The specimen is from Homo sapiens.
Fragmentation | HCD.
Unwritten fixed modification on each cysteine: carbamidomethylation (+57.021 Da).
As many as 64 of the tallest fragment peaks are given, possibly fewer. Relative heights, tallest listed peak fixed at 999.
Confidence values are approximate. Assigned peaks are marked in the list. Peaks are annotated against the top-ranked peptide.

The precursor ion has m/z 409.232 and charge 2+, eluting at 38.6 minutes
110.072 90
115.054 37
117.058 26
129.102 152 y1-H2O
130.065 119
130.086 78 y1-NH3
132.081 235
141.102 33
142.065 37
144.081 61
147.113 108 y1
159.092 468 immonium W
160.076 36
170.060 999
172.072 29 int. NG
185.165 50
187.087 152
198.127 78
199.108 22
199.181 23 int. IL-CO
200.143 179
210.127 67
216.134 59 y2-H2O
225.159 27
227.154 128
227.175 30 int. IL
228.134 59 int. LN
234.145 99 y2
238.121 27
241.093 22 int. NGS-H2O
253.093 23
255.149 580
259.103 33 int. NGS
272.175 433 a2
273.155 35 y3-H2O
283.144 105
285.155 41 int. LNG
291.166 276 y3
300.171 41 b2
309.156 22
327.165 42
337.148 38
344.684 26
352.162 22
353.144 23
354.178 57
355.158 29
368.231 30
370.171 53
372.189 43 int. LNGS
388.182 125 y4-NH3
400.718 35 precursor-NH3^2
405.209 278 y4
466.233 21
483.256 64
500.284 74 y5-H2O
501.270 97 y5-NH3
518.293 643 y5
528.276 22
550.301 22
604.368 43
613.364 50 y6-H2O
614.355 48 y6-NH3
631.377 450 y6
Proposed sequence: WILNGSK [confident]
Modified residues: none; Chemical formula: C38H60N10O10; Monoisotopic mass: 816.4494 Da; Bonds covered: 6 of 6; Protein match: Long-chain specific acyl-CoA dehydrogenase, mitochondrial (ACADL, P28330); Residues: 195-201; Observed mass: 816.449 Da; Residues whose order the peaks leave open: none